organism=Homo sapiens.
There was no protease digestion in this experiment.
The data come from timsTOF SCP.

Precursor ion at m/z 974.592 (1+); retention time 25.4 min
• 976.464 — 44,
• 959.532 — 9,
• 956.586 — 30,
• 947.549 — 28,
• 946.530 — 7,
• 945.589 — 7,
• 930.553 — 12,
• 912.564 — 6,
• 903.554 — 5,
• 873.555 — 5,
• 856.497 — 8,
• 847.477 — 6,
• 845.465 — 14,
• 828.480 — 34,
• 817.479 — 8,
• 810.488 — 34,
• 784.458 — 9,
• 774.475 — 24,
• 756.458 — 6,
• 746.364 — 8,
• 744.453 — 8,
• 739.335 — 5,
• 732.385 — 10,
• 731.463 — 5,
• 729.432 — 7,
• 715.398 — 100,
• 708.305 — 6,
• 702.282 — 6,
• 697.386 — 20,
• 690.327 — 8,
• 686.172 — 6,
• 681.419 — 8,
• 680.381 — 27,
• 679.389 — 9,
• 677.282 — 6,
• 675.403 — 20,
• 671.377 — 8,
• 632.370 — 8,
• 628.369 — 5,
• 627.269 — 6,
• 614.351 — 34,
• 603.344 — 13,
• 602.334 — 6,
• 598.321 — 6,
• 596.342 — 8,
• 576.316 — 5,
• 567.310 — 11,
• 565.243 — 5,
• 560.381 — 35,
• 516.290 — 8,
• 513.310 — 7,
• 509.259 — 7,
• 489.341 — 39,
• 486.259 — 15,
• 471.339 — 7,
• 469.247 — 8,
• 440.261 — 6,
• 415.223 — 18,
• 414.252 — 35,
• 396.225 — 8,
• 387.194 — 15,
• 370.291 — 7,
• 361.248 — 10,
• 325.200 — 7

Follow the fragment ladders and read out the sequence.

The neutral mass of the precursor (m/z 974.592, 1+) is 973.585 Da.

y ions read from the C-terminal end; the starting point is water plus a proton (19.018):
y? 361.248: +342.230 = residues left unassigned
y? 489.341: +128.093 = K
y? 560.381: +71.040 = A
y? 675.403: +115.022 = D
y? 774.475: +99.072 = V
y? 873.555: +99.080 = V
Delta mass, final y ion to intact peptide (MH+): 101.04 = T

b ions read from the N-terminal end; the starting point is a proton (1.007):
b? 415.223: +414.216 = residues left unassigned
b? 486.259: +71.036 = A
b? 614.351: +128.092 = K
b? 715.398: +101.047 = T
b? 828.480: +113.082 = L/I
From the end of the b ladder to the whole peptide (MH+, less water): 128.10 = K

Peptide: TVVDAKTLK | calculated mass: 973.581 Da. These steps cannot tell L from I.

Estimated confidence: 99%
Peak assignments:
ion	m/z
y3	361.248
b4	415.223
y4-H2O	471.339
b5	486.259
y4	489.341
y5	560.381
b6-H2O	596.342
b6	614.351
y6	675.403
b7-H2O	697.386
b7	715.398
y7-H2O	756.458
y7	774.475
b8-H2O	810.488
b8	828.480
y8-NH3	856.497
y8	873.555
precursor-H2O	956.586